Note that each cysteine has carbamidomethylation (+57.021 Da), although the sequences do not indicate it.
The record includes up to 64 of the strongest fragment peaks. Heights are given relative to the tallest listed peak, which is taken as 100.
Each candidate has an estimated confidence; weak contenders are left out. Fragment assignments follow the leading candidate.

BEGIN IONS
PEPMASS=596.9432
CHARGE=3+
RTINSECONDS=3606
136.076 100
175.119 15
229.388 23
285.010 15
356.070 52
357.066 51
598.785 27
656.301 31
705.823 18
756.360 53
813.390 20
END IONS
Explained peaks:
175.119	y1+
598.785	y9++
656.301	y10++
756.360	y12++
813.390	y13++
136.076	immonium Y
Candidate sequences: {"YNTVDSQYKEDRDR": "90%"}
Modified residues: none
Chemical formula: C74H113N23O29
Monoisotopic mass: 1787.8075 Da
Matched intensity: 61%
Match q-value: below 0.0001
Protein match: Pre-RNA processing 21 (prp-21, G5ECL3)
Taxon: Caenorhabditis elegans
Order not fixed by the main ion series: T3-V4, S6-D13

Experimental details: Material from Caenorhabditis elegans was analysed. The study asks how C. elegans encodes a learned salt concentration, and seeks neuronal targets of the kinase PKC-1. Neuron-specific proteins were biotinylated by pan-neuronal TurboID and enriched with streptavidin. Total and phosphopeptide profiles were then compared between pkc-1 loss-of-function mutants and worms expressing gain-of-function pkc-1 pan-neuronally, in triplicate. Experimental condition: material: whole animals, neuronal proteins labelled by TurboID; genotype: pan-neuronal pkc-1(A160E) gain of function; pan-neuronal TurboID; time: young adult; extract: streptavidin-enriched proteins, total peptides. The digest was prepared with trypsin. Mass spectrometer: Q Exactive HF. Fragmentation method: HCD.